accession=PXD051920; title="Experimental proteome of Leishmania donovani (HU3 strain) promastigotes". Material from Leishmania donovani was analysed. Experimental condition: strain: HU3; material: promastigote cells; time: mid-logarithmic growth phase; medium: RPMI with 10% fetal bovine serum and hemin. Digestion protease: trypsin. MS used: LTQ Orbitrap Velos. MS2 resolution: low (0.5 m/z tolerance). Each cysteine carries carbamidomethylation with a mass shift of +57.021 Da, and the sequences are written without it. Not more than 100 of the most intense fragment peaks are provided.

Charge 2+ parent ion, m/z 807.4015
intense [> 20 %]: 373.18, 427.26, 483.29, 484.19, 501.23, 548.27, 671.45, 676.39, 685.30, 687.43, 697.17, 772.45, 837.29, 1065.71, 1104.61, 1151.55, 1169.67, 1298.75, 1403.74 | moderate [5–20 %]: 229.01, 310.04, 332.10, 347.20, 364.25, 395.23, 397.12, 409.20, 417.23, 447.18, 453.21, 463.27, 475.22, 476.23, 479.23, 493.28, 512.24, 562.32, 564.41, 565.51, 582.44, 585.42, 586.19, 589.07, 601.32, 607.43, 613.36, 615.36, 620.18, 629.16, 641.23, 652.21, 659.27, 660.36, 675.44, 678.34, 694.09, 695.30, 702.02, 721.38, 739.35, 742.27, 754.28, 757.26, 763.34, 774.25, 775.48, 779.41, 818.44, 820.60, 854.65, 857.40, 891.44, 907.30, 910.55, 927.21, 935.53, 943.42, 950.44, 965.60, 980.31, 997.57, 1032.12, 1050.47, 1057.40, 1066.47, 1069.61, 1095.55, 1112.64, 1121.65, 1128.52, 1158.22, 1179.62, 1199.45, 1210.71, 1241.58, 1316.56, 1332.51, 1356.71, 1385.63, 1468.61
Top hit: EVSEPNTWAVQPEK
Estimated probability: 0.99
Modified residues: none | Chemical formula: C71H108N18O25 | Calculated monoisotopic mass: 1612.7733 Da | Share of listed intensity explained: 31% | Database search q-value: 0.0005 | Precursor neutral mass: 1612.788 Da | Order taken from the database: E1-V2, P5-T7, A9-V10, P12-K14
Annotation: 229.01 -> b2+ | 373.18 -> y3+ | 417.23 -> a4+ | 427.26 -> b4-H2O+ | 483.29 -> y4-H2O+ | 501.23 -> y4+ | 585.42 -> y10++ | 671.45 -> y6+ | 739.35 -> b7-H2O+ | 757.26 -> b7+ | 857.40 -> y7+ | 943.42 -> b8+ | 1095.55 -> b10-H2O+ | 1151.55 -> y10-H2O+ | 1169.67 -> y10+ | 1241.58 -> b11+ | 1298.75 -> y11+ | 1385.63 -> y12+